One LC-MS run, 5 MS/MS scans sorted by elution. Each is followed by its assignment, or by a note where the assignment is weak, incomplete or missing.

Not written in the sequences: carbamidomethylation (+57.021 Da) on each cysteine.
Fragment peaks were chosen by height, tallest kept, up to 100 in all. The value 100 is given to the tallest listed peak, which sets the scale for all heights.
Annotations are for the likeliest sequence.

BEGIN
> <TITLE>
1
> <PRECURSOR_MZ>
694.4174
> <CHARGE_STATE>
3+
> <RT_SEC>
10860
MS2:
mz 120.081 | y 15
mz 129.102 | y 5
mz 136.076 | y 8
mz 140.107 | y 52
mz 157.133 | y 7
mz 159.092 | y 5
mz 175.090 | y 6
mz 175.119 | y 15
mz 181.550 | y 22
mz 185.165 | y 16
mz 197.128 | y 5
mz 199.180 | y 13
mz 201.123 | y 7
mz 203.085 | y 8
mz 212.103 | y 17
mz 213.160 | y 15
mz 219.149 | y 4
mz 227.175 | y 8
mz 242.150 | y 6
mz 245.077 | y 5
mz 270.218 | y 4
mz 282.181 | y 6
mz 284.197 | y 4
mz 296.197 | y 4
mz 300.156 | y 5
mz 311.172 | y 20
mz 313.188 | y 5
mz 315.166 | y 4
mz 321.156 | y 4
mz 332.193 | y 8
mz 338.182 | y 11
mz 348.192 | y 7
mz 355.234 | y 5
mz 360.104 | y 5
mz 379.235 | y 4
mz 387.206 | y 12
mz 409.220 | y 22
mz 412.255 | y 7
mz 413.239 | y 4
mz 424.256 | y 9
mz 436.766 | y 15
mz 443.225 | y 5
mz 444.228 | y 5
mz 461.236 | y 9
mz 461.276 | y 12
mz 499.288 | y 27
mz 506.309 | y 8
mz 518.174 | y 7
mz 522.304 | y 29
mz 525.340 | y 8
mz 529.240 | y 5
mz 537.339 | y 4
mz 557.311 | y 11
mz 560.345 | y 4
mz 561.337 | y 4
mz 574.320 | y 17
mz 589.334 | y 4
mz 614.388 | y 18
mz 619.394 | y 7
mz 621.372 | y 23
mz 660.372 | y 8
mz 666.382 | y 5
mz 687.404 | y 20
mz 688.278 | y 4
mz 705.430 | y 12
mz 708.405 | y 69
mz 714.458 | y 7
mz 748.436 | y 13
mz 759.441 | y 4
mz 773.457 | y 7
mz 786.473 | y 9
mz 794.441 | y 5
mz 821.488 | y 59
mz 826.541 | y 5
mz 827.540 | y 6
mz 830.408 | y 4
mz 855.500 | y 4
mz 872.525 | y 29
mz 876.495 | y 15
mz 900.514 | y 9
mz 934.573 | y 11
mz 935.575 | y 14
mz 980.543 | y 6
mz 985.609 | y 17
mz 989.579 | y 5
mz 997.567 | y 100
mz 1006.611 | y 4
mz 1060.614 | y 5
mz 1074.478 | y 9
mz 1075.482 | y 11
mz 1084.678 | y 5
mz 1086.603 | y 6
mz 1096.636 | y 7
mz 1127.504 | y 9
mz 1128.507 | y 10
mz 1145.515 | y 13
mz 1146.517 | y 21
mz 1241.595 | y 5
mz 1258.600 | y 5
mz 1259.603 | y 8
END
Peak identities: 332.193 is y3, 461.236 is y4, 574.320 is y5, 687.404 is y6, 786.473 is y7, 900.514 is y8, 997.567 is y9, 499.288 is y9(2+), 1096.636 is y10, 213.160 is b2, 284.197 is b3, 412.255 is b4, 525.340 is b5, 872.525 is b7, 436.766 is b7(2+), 985.609 is b8, 1084.678 is b9, 129.102 is y1-18, 315.166 is y3-17, 443.225 is y4-18, 980.543 is y9-17, 855.500 is b7-17, 185.165 is a2, 311.172 is internal VPN, 313.188 is internal AQL, 424.256 is internal IVPN, 461.276 is internal LYK(prop), 537.339 is internal PNVLL, 560.345 is internal YK(prop)IV, 589.334 is internal QLYK(prop), 666.382 is internal PNVLLE, 136.076 is immonium Y
Candidate: LVAQLYK(prop)IVPNVLLEQGK, fairly confident, 90%
PTMs: propionylation on K7

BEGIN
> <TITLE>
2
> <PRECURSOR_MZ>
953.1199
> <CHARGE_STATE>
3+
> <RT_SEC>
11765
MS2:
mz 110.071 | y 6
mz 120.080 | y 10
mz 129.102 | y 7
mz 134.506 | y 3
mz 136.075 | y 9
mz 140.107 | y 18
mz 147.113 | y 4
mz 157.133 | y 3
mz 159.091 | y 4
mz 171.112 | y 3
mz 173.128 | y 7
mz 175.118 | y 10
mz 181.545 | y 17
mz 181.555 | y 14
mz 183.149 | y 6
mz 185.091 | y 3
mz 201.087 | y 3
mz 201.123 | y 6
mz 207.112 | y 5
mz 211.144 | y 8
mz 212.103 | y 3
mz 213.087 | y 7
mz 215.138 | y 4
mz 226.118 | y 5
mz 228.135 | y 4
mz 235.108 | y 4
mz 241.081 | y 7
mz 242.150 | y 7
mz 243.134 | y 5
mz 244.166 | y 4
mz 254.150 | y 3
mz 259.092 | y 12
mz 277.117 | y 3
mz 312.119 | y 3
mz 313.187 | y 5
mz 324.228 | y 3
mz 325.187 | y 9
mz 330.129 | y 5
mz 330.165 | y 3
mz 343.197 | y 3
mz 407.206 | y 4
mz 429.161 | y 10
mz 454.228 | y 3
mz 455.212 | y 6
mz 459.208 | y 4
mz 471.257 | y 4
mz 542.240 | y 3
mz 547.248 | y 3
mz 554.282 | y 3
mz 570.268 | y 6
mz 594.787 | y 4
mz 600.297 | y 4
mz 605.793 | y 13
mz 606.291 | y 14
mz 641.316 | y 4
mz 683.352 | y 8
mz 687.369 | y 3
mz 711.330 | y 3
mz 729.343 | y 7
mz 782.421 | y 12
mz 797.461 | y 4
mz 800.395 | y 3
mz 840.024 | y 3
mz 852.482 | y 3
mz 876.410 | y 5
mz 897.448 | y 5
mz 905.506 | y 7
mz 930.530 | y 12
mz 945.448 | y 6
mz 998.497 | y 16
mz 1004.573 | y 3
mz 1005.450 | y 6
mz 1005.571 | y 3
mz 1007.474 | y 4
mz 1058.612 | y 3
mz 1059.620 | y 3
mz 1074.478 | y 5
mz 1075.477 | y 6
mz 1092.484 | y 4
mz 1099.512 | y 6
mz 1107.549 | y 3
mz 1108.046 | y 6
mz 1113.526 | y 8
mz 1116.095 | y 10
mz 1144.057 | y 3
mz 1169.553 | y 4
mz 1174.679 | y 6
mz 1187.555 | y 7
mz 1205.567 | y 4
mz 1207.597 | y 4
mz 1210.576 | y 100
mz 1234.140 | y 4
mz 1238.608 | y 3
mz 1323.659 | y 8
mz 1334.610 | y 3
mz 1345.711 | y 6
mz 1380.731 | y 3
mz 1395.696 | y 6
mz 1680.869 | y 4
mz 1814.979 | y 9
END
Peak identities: 175.118 is y1, 407.206 is y3, 570.268 is y4, 683.352 is y5, 782.421 is y6, 897.448 is y7, 998.497 is y8, 1113.526 is y9, 1210.576 is y10, 605.793 is y10(2+), 1323.659 is y11, 343.197 is b3, 471.257 is b4, 600.297 is b5, 729.343 is b6, 876.410 is b7, 1005.450 is b8, 1092.484 is b9, 1205.567 is b10, 1334.610 is b11, 325.187 is b3-18, 454.228 is b4-17, 711.330 is b6-18, 1074.478 is b9-18, 1187.555 is b10-18, 173.128 is internal SI-28, 183.149 is internal LP-28, 185.091 is internal PD-28, 201.087 is internal EA, 201.123 is internal SI, 211.144 is internal LP, 213.087 is internal PD, 215.138 is internal IE-28, 241.081 is internal EE-18, 243.134 is internal IE, 259.092 is internal EE, 277.117 is internal EF, 312.119 is internal EEA-18, 313.187 is internal K(prop)Q, 330.129 is internal EEA, 330.165 is internal ESI, 429.161 is internal PDTD, 459.208 is internal ESIE, 641.316 is internal PDTDVL, 120.080 is immonium F, 136.075 is immonium Y, 606.291 is y10(2+) isotope, 1075.477 is b9-18 isotope
Candidate: GTK(prop)QEEFESIEEALPDTDVLYMTR, fairly confident, 85%
PTMs: propionylation on K3

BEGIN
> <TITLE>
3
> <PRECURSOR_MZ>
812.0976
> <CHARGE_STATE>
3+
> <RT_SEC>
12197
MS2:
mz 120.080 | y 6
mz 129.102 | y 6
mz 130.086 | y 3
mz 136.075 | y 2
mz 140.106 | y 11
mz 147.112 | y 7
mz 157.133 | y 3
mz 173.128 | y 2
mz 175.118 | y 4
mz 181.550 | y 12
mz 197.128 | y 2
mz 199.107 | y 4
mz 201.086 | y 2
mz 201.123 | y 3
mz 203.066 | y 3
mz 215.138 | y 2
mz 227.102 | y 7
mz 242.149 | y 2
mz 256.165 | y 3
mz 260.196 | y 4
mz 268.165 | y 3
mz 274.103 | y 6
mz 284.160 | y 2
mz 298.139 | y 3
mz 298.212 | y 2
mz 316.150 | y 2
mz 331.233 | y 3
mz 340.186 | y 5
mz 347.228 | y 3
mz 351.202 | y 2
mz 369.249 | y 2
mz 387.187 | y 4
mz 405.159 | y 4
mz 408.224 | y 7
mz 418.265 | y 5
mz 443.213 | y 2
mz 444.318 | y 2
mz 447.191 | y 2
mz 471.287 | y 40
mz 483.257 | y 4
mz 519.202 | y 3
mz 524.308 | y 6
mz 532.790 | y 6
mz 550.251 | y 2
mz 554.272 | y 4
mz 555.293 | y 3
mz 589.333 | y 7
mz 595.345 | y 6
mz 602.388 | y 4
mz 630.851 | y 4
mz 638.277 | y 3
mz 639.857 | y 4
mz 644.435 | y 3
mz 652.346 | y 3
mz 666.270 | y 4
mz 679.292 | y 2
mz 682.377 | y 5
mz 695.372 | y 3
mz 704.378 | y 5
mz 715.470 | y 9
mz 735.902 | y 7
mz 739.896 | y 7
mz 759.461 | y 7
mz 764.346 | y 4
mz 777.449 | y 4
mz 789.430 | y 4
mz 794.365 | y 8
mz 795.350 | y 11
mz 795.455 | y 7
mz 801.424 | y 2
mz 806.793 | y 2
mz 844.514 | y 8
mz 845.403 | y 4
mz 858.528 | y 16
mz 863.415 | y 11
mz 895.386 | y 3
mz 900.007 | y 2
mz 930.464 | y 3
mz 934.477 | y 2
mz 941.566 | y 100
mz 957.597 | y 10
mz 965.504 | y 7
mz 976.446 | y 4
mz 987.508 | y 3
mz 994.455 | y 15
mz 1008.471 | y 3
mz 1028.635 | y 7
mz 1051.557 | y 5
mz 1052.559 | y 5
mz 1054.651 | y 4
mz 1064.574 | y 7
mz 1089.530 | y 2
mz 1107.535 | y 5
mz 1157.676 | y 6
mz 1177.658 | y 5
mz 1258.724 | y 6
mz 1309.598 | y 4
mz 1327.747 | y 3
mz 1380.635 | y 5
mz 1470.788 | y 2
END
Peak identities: 147.112 is y1, 260.196 is y2, 347.228 is y3, 418.265 is y4, 602.388 is y5, 715.470 is y6, 844.514 is y7, 941.566 is y8, 471.287 is y8(2+), 1054.651 is y9, 1327.747 is y12, 550.251 is b5, 679.292 is b6, 863.415 is b7, 994.455 is b8, 1107.535 is b9, 554.272 is b9(2+), 1309.598 is b11, 1380.635 is b12, 129.102 is y1-18, 130.086 is y1-17, 201.123 is y4-17(2+), 845.403 is b7-18, 976.446 is b8-18, 1089.530 is b9-18, 199.107 is internal PE-28, 203.066 is internal SD, 227.102 is internal PE, 256.165 is internal K(prop)A, 274.103 is internal SDA, 298.139 is internal ISD-18, 298.212 is internal LK(prop), 316.150 is internal ISD, 340.186 is internal IPE, 369.249 is internal LK(prop)A, 387.187 is internal ISDA, 443.213 is internal EEK(prop), 447.191 is internal MISD, 524.308 is internal PELK(prop), 595.345 is internal PELK(prop)A, 682.377 is internal PELK(prop)AS, 120.080 is immonium F
Candidate: VSSFEEK(prop)MISDAIPELK(prop)ASIK, fairly confident, 90%
PTMs: propionylation on K7 and propionylation on K17

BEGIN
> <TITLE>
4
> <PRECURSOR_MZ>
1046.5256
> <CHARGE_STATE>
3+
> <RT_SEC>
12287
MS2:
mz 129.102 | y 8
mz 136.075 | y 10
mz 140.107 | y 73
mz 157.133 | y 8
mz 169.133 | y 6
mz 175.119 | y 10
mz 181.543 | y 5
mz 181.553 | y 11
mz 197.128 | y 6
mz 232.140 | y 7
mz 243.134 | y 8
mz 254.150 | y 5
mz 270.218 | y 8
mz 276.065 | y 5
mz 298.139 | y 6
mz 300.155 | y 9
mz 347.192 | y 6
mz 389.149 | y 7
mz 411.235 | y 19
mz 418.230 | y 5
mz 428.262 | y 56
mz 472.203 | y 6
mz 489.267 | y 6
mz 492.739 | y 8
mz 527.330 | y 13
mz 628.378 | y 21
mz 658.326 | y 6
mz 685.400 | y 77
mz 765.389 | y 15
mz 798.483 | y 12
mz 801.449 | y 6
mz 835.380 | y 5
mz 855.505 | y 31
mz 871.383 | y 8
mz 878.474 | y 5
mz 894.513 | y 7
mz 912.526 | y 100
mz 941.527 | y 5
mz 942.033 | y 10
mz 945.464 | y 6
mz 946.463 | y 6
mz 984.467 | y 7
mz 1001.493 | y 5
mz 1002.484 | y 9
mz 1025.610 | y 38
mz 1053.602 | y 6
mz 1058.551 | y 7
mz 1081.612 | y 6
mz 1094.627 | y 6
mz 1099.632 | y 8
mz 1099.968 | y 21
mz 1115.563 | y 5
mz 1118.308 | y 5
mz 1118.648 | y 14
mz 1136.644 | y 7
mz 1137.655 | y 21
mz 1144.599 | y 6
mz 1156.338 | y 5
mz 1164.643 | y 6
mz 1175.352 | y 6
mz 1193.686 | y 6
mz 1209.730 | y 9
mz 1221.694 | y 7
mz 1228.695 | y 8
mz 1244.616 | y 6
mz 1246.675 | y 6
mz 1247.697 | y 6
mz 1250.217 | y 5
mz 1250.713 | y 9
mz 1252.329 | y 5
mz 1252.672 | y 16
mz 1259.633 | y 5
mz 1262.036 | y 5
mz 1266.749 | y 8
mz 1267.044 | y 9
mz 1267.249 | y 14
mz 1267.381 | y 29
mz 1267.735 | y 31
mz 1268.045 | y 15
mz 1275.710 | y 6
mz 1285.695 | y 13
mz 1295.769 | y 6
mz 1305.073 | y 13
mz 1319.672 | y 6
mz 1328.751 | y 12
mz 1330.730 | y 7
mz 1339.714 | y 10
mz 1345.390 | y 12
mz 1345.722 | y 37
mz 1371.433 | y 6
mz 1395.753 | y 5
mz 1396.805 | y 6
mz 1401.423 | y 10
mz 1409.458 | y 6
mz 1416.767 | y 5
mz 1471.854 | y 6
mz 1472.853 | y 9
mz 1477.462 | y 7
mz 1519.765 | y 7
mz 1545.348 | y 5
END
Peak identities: 347.192 is y3, 418.230 is y4, 489.267 is y5, 801.449 is y8, 1144.599 is y11, 835.380 is b8, 129.102 is y1-18, 136.075 is immonium Y
Candidate: SPASDTYIVFGEAK(prop)IEDLSQQAQLAAAEK picked at isotope +1, doubtful, 25%; or SPASDTYIVFGEAKIEDLSQQAQLAAAEK(prop) picked at isotope +1, doubtful, 10%
Localization is not certain.

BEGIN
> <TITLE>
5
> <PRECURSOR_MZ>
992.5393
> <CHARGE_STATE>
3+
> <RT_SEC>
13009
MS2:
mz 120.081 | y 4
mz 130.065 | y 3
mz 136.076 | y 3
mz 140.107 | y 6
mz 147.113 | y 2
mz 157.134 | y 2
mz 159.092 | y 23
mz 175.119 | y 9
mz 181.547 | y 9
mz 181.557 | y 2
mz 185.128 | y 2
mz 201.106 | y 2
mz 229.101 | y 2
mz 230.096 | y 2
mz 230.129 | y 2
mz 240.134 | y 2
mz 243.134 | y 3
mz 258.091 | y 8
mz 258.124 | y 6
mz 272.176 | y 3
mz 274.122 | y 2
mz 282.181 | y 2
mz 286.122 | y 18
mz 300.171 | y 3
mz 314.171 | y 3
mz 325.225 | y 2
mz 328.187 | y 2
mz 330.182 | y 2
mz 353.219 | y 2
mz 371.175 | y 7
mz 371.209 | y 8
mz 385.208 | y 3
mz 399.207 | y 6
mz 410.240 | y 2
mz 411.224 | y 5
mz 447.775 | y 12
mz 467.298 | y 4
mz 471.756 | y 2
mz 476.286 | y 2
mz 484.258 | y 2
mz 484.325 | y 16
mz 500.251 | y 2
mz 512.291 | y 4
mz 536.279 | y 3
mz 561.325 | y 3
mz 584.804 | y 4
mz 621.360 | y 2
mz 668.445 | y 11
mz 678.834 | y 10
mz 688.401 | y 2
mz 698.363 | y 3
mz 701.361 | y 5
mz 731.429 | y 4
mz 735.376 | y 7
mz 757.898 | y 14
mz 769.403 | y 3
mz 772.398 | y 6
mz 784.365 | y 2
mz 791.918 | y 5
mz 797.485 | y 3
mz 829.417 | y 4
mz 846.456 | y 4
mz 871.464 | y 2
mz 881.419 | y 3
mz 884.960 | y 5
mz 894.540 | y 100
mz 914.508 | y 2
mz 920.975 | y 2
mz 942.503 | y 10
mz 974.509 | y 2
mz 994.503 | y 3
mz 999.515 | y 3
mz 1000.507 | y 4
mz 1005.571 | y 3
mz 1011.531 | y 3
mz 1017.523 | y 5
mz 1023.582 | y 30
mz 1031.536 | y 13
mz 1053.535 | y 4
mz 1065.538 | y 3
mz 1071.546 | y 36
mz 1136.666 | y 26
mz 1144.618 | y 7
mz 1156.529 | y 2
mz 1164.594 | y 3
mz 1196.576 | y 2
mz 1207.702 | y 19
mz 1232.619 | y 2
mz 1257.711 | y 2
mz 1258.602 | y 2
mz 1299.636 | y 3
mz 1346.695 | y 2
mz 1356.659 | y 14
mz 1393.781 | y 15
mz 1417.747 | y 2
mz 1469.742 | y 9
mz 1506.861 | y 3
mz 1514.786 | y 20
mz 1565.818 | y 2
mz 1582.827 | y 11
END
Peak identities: 175.119 is y1, 484.325 is y4, 668.445 is y5, 797.485 is y6, 894.540 is y7, 447.775 is y7(2+), 1023.582 is y8, 512.291 is y8(2+), 1136.666 is y9, 1207.702 is y10, 1393.781 is y11, 1506.861 is y12, 240.134 is b3, 353.219 is b4, 410.240 is b5, 701.361 is b8, 772.398 is b9, 829.417 is b10, 942.503 is b11, 1071.546 is b12, 1299.636 is b14, 1356.659 is b15, 1469.742 is b16, 1582.827 is b17, 467.298 is y4-17, 1005.571 is y8-18, 536.279 is b7-18, 1053.535 is b12-18, 325.225 is a4, 914.508 is a11, 157.134 is internal AL-28, 185.128 is internal AL, 201.106 is internal PM-28, 229.101 is internal PM, 230.129 is internal WA-28, 243.134 is internal LE, 258.124 is internal WA, 272.176 is internal LW-28, 282.181 is internal K(prop)P, 286.122 is internal PMG, 300.171 is internal LW, 314.171 is internal EK(prop), 371.209 is internal LWA, 399.207 is internal PMGL, 411.224 is internal PEK(prop), 500.251 is internal WALE, 621.360 is internal PEK(prop)PL, 698.363 is internal PMGLLW, 120.081 is immonium F, 159.092 is immonium W
Candidate: APALGGSFAGLEPMGLLWALEPEK(prop)PLVR, fairly confident, 85%; or PAALGGSFAGLEPMGLLWALEPEK(prop)PLVR, doubtful, 5%
These differ by one swap of neighbours.
PTMs: propionylation on K24

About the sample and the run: Organisms in this study: Escherichia coli and Homo sapiens. The study tests whether pre-fixing cells with 4% formaldehyde, optionally followed by Triton X-100 permeabilization, preserves cell structure and improves in situ protein labeling and crosslinking for crosslinking mass spectrometry. These runs are monovalent NHS-ester labeling experiments in A549 lung carcinoma cells, comparing live cells with formaldehyde-fixed and fixed plus permeabilized cells, to measure the percent of the proteome labeled. The sample: strain: A549; material: cells; treatment: no fixation; dose: 1 mM labeling reagent; time: 30 min labeling; medium: Ham's F-12K with 10% FBS. Digested with trypsin. These are HCD spectra acquired on Orbitrap Eclipse.